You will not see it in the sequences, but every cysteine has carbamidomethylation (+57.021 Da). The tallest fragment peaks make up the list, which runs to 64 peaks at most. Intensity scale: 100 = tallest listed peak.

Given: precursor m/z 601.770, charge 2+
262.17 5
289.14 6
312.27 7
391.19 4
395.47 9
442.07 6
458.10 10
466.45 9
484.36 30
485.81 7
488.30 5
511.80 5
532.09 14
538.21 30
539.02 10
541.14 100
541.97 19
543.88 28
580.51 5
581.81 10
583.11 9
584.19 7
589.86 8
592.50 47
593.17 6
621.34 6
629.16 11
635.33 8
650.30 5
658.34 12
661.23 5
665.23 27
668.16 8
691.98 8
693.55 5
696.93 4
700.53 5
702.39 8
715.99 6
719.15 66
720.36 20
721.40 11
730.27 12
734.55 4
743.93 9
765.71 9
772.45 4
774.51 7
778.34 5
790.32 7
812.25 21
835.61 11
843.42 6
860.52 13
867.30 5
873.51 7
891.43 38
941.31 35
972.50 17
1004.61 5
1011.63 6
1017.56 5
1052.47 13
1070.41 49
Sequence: VVLTAT[Phospho]FEEN
Certainty: confident
Theoretical neutral mass: 1201.5268 Da; Intensity explained: 47%; Backbone bonds with an ion: 7 of 9; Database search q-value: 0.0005; Neutral mass: 1201.525 Da; Residues whose order the peaks leave open: V1-L3
Peak labels:
m/z 262.17: y2
m/z 312.27: b3
m/z 391.19: y3
m/z 484.36: b5
m/z 538.21: y4
m/z 539.02: y4 iso1
m/z 592.50: parent-H2O++
m/z 621.34: y5-H3PO4
m/z 665.23: b6
m/z 719.15: y5
m/z 790.32: y6
m/z 812.25: b7
m/z 843.42: b8-H3PO4
m/z 891.43: y7
m/z 941.31: b8
m/z 972.50: b9-H3PO4
m/z 1052.47: b9-H2O
m/z 1070.41: b9

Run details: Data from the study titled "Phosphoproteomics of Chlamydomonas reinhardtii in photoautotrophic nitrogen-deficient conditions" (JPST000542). Phosphopeptide-enriched digests of Chlamydomonas cells analysed by LC-MS/MS on an LTQ Orbitrap. Sample details: organism: Chlamydomonas reinhardtii; material: cells; genotype: tar1-1 mutant; medium: photoautotrophic, nitrogen-deficient, air with 5% CO2. Enzyme used for proteolysis: trypsin. Note that the instrument was LTQ Orbitrap. The fragment scans are low resolution (about ±0.5 m/z).